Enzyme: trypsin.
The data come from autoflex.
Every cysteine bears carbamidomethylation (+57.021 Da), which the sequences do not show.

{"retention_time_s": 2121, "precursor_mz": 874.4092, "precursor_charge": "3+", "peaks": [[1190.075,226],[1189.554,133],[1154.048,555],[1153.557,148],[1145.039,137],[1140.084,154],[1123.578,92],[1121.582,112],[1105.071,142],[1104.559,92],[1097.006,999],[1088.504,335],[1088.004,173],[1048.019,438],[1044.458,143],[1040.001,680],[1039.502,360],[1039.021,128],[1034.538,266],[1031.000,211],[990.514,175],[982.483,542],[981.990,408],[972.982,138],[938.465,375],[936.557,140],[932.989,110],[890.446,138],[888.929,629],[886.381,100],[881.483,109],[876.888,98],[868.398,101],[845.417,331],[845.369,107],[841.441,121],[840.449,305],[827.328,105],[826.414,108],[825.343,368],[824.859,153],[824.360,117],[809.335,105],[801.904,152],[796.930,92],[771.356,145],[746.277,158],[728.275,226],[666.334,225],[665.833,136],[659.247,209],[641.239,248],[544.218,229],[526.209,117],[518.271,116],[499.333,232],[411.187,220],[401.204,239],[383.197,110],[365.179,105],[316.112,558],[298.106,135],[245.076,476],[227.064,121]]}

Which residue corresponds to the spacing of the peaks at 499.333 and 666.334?
Gap of 167.001 observed, consistent with residue mass 166.998 for serine (S) with phosphorylation.

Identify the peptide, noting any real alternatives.
EDALDDSVSSSSVHASPLASS[Phospho]PVRK
Match probability: 85%
Alternative assignments: EDALDDSVSSSSVHASPLAS[Phospho]SPVRK, probability 10%
Same sequence; the site is what is uncertain.

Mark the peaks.
227.064 is b2-H2O, 245.076 is b2, 298.106 is b3-H2O, 316.112 is b3, 411.187 is b4-H2O, 499.333 is y4, 526.209 is b5-H2O, 544.218 is b5, 641.239 is b6-H2O, 659.247 is b6, 666.334 is y5, 728.275 is b7-H2O, 746.277 is b7, 801.904 is y15++, 827.328 is b8-H2O, 845.369 is b8, 845.417 is y16++, 868.398 is precursor-H2O+++, 888.929 is y17++, 932.989 is y19-H3PO4++, 936.557 is y9-H3PO4, 938.465 is y18++, 972.982 is y19-H2O++, 981.990 is y19++, 990.514 is y20-H3PO4++, 1031.000 is y20-NH3++, 1034.538 is y9, 1039.502 is y20++, 1040.001 is y20++ iso1, 1048.019 is y21-H3PO4++, 1088.004 is y21-H2O++, 1088.504 is y21-NH3++, 1097.006 is y21++, 1104.559 is y10-NH3, 1121.582 is y10, 1140.084 is y23-H3PO4++, 1145.039 is y22-NH3++, 1153.557 is y22++

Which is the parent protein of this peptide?
RanBP2-like and GRIP domain-containing protein 3 (RGPD3, A6NKT7), residues 1256 to 1280 (shared; other genes: 4).

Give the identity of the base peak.
What appears at m/z 1097.006 is y21++, namely the last 21 residues (DDSVSSSSVHASPLASSPVRK), charge 2+.